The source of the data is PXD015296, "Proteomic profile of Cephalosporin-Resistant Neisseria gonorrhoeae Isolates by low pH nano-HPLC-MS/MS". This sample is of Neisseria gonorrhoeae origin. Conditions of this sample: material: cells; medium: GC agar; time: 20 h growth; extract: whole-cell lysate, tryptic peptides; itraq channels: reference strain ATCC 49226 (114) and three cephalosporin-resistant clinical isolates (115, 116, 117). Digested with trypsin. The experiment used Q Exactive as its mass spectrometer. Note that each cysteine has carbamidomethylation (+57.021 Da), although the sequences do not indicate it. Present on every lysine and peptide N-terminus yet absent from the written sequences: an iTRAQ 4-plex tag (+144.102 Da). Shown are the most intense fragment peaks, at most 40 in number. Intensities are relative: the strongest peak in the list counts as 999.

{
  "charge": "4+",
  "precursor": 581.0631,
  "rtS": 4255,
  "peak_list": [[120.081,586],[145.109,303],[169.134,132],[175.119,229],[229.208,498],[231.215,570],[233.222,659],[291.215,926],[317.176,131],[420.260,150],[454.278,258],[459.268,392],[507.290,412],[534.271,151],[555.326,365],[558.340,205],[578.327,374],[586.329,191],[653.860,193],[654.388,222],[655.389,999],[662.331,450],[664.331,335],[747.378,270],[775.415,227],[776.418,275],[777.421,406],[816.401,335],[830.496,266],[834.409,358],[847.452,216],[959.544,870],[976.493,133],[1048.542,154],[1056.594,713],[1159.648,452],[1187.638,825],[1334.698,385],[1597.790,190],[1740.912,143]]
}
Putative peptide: NDALKEPMFFGQPVNVAR
Confidence: firm
Modifications: only the fixed ones | Cleavages seen: 9 of 17 | Taxon: Neisseria gonorrhoeae | Precursor neutral mass: 2320.223 Da
Annotation: [(120.08, "immonium F"), (145.11, "intact tag"), (175.12, "y1"), (459.27, "y4"), (558.34, "y5"), (655.39, "y6"), (830.50, "b5"), (959.54, "b6"), (1056.59, "b7"), (1159.65, "a8"), (1187.64, "b8"), (1334.70, "b9")]
Apparently also in the isolation window: EM(ox)LQLAEALASEK, 3+, precursor 579.65. Ions: y1 291.22, y2 420.26, y3 507.29, b3 534.27, y4 578.33, b4 662.33, b5 775.42